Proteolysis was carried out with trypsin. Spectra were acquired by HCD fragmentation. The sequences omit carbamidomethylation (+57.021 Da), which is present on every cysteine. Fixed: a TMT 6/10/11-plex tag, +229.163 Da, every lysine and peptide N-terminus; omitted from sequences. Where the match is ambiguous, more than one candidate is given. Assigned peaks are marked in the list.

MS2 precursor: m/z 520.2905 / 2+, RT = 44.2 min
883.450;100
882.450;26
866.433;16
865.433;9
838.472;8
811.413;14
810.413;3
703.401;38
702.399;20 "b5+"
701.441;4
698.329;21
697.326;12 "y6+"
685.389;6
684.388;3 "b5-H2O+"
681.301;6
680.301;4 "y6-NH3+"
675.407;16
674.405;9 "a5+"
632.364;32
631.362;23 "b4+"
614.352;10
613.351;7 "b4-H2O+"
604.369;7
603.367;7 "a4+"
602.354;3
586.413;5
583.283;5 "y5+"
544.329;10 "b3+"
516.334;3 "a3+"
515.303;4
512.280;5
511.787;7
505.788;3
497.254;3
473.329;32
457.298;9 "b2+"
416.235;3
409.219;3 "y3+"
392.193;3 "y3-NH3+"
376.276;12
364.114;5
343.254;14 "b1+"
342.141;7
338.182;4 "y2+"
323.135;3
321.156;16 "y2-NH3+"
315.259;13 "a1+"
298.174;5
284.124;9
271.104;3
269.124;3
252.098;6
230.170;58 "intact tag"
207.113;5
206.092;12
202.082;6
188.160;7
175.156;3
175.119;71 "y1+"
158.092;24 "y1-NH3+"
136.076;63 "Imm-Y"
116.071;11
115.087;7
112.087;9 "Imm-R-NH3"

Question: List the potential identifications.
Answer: INSSAYR 0.99

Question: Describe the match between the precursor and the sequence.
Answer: Taking 520.2903 as the calculated m/z, the error equals +0.3 ppm.

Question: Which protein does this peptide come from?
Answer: Ferroptosis suppressor protein 1 (AIFM2, Q9BRQ8), residues 247 to 253.